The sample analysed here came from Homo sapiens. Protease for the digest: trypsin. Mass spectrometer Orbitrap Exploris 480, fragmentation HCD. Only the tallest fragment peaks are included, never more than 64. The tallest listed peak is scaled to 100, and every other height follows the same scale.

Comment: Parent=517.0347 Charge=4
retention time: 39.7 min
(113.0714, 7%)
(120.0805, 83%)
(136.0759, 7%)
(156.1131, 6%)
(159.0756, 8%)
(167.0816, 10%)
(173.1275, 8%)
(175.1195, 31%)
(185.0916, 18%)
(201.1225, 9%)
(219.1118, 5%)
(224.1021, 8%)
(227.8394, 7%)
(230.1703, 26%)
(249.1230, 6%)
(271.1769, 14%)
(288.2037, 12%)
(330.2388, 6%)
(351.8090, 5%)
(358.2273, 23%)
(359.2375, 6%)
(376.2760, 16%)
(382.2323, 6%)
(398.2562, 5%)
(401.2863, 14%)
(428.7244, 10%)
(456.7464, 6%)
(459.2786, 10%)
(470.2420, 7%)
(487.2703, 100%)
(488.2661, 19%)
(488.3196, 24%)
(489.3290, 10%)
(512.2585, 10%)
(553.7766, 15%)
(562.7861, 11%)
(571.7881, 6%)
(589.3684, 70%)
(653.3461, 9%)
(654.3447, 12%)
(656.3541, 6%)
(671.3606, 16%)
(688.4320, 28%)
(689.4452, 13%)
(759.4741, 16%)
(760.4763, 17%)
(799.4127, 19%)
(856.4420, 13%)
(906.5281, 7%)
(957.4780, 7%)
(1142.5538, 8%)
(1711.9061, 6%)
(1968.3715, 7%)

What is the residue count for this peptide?
It has 17 residues.

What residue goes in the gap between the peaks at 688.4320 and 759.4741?
The spacing comes out at 71.0421. That corresponds to alanine (A), residue mass 71.0371.

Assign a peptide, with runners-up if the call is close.
1. [+229.1629]-QEPSQGTTTFAVTSILR, probability 99%

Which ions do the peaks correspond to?
imm(F)	120.0805
GT internal	159.0756
PS-H2O internal	167.0816
VT-CO internal	173.1275
y1	175.1195
PS internal	185.0916
VT internal	201.1225
FA internal	219.1118
intact tag	230.1703
TF internal	249.1230
y2-NH3	271.1769
y2	288.2037
a1	330.2388
b1	358.2273
y3	401.2863
a2	459.2786
b2-NH3	470.2420
b2	487.2703
y4	488.3196
y5	589.3684
b4-H2O	653.3461
b4	671.3606
y6	688.4320
y7	759.4741
b5	799.4127
b6	856.4420
y8	906.5281
b7	957.4780
b9-NH3	1142.5538

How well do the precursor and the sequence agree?
The m/z calculates to 517.0336, so the error is +2.1 ppm.

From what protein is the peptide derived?
Immunoglobulin heavy constant alpha 1 (IGHA1, P01876), residues 283 to 299.

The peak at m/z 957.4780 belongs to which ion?
Assignment for m/z 957.4780: b7, i.e. the first 7 residues (QEPSQGT), charge 1+.

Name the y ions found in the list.
y1, y2, y3, y4, y5, y6, y7 and y8.